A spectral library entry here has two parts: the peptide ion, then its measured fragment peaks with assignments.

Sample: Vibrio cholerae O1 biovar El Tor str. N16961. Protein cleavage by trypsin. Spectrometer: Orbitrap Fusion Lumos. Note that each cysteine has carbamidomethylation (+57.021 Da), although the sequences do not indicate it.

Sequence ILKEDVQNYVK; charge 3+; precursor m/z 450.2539
{100.112, 28%}
{101.071, 7%} "immonium Q"
{120.081, 30%}
{129.103, 100%} "y1-H2O"
{130.087, 19%} "y1-NH3"
{136.076, 26%} "immonium Y"
{147.113, 34%} "y1"
{199.181, 31%} "a2"
{219.150, 11%}
{227.176, 8%} "b2"
{240.135, 6%}
{242.187, 16%} "internal LK"
{243.109, 5%} "internal QN"
{246.181, 20%} "y2"
{249.098, 6%}
{250.121, 9%} "internal NY-CO"
{266.126, 5%}
{278.114, 10%} "internal NY"
{300.173, 6%} "b5^2"
{335.711, 13%}
{347.183, 4%}
{348.164, 5%}
{362.183, 7%}
{365.194, 14%}
{371.230, 7%} "internal LKE"
{373.172, 12%} "internal KED"
{377.183, 9%} "internal NYV"
{389.146, 8%}
{406.170, 6%} "internal QNY"
{409.246, 14%} "y3"
{441.719, 5%}
{442.219, 6%}
{444.247, 9%} "parent-H2O^3"
{472.243, 7%} "internal KEDV"
{486.257, 10%} "internal LKED"
{506.260, 7%} "y4-NH3"
{523.289, 31%} "y4"
{544.290, 4%}
{553.280, 16%} "y9-NH3^2"
{557.329, 13%}
{561.794, 37%} "y9^2"
{585.325, 6%}
{599.345, 19%} "b5"
{600.339, 6%}
{609.824, 8%} "y10-NH3^2"
{618.337, 20%} "y10^2"
{633.336, 7%}
{634.321, 27%} "y5-NH3"
{651.347, 23%} "y5"
{698.418, 8%}
{713.386, 4%}
{714.346, 5%}
{725.432, 8%}
{750.419, 10%} "y6"
{771.437, 33%}
{781.386, 4%}
{827.430, 5%}
{848.411, 6%} "y7-NH3"
{865.441, 21%} "y7"
{877.404, 5%}
{882.433, 8%}
{976.475, 9%} "y8-H2O"
{977.464, 16%} "y8-NH3"
{994.485, 56%} "y8"
Estimated probability: 0.99

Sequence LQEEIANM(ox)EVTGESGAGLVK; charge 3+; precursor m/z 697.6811
{101.071, 10%} "immonium Q"
{120.081, 15%}
{129.103, 21%} "y1-H2O"
{131.118, 13%}
{136.076, 28%}
{147.113, 17%} "y1"
{175.119, 18%}
{187.144, 10%}
{201.124, 11%}
{213.087, 28%}
{215.139, 10%}
{225.123, 15%} "b2-NH3"
{231.097, 11%}
{242.150, 36%} "b2"
{246.131, 18%}
{246.181, 14%} "y2"
{256.093, 21%} "internal GES-H2O"
{274.105, 19%} "internal GES"
{277.086, 11%}
{279.099, 12%}
{342.130, 29%}
{369.179, 12%}
{371.195, 10%} "b3"
{416.287, 11%} "y4"
{443.174, 11%}
{451.145, 11%}
{461.188, 37%}
{473.221, 14%}
{493.157, 10%}
{500.234, 21%} "b4"
{544.349, 13%} "y6"
{613.320, 12%} "b5"
{631.380, 27%} "y7"
{680.341, 9%}
{688.850, 24%}
{689.364, 13%}
{729.389, 61%}
{760.429, 12%} "y8"
{767.405, 18%}
{771.399, 12%}
{798.408, 11%} "b7"
{817.442, 55%} "y9"
{832.415, 12%}
{833.421, 17%}
{875.509, 14%}
{880.460, 15%}
{889.442, 11%}
{890.445, 18%}
{904.499, 10%}
{905.473, 15%}
{906.472, 24%}
{916.455, 11%} "y18-H2O^2"
{918.490, 100%} "y10"
{933.461, 34%}
{934.463, 84%}
{937.474, 83%}
{957.499, 10%}
{1008.512, 65%}
{1017.561, 20%} "y11"
{1074.494, 10%}
{1076.553, 9%}
{1121.584, 21%}
{1138.596, 12%}
{1146.567, 19%}
Estimated probability: 0.99

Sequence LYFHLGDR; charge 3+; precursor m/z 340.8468
{110.072, 29%} "immonium H"
{112.087, 1%} "immonium R-NH3"
{116.071, 1%}
{119.050, 1%}
{120.081, 12%} "immonium F"
{136.076, 44%} "immonium Y"
{138.066, 1%}
{158.093, 3%} "y1-NH3"
{166.061, 4%}
{175.119, 21%} "y1"
{178.134, 1%}
{212.120, 3%}
{223.156, 9%} "internal HL-CO"
{249.160, 6%} "a2"
{251.151, 9%} "internal HL"
{257.140, 6%} "internal FH-CO"
{268.109, 6%}
{268.141, 2%}
{273.120, 2%} "y2-NH3"
{283.145, 12%}
{285.135, 15%} "internal FH"
{290.151, 2%}
{299.159, 38%} "y5^2"
{304.150, 1%}
{324.987, 22%}
{330.141, 4%} "y3-NH3"
{342.998, 11%}
{347.168, 27%} "y3"
{355.175, 2%}
{359.029, 100%}
{372.693, 5%} "y6^2"
{398.217, 3%} "internal FHL"
{404.209, 1%}
{423.199, 3%} "internal HLGD"
{430.188, 3%}
{436.707, 1%}
{440.226, 1%}
{443.225, 4%} "y4-NH3"
{448.198, 7%} "internal YFH"
{460.252, 52%} "y4"
{562.275, 2%}
{579.295, 1%} "y5-H2O"
{580.285, 2%} "y5-NH3"
{597.311, 24%} "y5"
{744.380, 5%} "y6"
Estimated probability: 0.99